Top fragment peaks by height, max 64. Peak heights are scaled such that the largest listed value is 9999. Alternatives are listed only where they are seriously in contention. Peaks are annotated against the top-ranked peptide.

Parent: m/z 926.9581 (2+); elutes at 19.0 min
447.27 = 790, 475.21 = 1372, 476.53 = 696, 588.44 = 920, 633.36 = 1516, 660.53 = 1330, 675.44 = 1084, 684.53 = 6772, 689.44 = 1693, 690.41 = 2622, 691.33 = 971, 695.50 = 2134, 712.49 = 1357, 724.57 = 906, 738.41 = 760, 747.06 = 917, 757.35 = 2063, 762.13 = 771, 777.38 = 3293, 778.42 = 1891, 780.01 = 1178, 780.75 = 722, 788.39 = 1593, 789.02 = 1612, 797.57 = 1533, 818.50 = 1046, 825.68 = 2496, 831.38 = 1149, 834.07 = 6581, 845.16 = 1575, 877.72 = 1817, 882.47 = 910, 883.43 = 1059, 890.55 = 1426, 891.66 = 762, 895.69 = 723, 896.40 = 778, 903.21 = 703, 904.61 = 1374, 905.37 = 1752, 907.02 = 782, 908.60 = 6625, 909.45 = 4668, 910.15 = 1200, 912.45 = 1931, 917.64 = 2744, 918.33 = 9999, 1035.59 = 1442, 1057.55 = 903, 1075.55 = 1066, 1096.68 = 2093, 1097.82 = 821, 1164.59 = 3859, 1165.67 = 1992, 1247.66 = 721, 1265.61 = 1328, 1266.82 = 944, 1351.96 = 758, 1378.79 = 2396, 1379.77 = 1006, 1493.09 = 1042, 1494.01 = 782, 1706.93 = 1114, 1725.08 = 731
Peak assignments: 475.21 = y4 or y8²⁺ | 588.44 = y5 | 633.36 = b11²⁺ | 684.53 = y11²⁺ | 689.44 = y6 | 747.06 = b13²⁺ | 757.35 = b7 | 797.57 = b14²⁺ | 818.50 = y7 | 834.07 = y14²⁺ | 877.72 = y15²⁺ | 904.61 = b8 | 918.33 = precursor-H2O²⁺ | 1035.59 = b9 | 1096.68 = y9 | 1097.82 = y9 13C | 1164.59 = b10 | 1165.67 = b10 13C | 1247.66 = b11-H2O | 1265.61 = b11 | 1378.79 = b12 | 1379.77 = b12 13C | 1706.93 = b15
Leading candidate: VSPSDRDFMETLNTLK (confidence 0.99)
Molecular formula: C79H129N21O28S
Theoretical neutral mass: 1851.9037 Da
Mass error: -1.1 ppm
Intensity explained: 47%
Neutral mass: 1851.902 Da
Specificity: one end was not made by the enzyme
Order taken from the database: P3-D5, R6-D7

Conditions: The sample under study is from Mus musculus. Sample conditions: material: brain cortex; time: embryonic day 18. Proteins were digested with trypsin. Note that the data were acquired on Orbitrap Exploris 480 with CID fragmentation. Fragment tolerance: 0.5 m/z.